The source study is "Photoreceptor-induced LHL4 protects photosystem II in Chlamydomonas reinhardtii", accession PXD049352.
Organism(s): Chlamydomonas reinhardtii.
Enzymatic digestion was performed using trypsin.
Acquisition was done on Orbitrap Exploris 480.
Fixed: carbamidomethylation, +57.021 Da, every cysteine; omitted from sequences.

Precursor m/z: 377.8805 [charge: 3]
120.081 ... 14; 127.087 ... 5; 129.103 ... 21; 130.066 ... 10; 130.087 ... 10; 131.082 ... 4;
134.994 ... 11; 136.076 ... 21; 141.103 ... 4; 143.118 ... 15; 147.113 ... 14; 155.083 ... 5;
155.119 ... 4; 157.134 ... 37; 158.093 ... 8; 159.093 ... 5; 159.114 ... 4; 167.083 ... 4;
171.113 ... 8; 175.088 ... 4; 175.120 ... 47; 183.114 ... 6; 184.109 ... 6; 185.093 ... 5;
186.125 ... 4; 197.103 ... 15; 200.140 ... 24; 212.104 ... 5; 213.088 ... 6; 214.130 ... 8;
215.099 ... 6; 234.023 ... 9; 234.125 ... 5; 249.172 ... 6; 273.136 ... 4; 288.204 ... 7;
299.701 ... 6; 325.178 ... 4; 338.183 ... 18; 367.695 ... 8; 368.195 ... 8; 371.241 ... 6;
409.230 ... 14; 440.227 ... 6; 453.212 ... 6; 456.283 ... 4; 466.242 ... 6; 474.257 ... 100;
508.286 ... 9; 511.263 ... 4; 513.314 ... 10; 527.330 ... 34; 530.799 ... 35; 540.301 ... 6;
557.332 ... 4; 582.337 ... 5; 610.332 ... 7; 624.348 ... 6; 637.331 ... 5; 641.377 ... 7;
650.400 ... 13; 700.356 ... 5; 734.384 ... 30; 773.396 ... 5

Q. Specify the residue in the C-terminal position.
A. It is arginine (R).

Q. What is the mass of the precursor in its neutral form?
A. From (m/z − 1.00728) × 3 we get 1130.620 Da.

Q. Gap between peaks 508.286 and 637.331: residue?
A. The gap amounts to 129.045; the matching residue is glutamate (E) at residue mass 129.043.

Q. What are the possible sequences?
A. ALGRPEAVYR
ID confidence: secure, 99%

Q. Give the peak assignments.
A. 175.120 y1 +R | 338.183 y2 +Y | 508.286 y4 +AV | 637.331 y5 +E | 734.384 y6 +P | 367.695 y6++ | 474.257 y8++ +GR | 530.799 y9++ +L | 624.348 b6 | 158.093 y1-NH3 | 157.134 a2 | 143.118 LG-CO internal | 171.113 LG internal | 214.130 GR internal | 440.227 GRPE internal | 136.076 imm. Y

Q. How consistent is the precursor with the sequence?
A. Calc. m/z 377.8805, error 0.0 ppm.

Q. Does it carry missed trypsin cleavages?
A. None.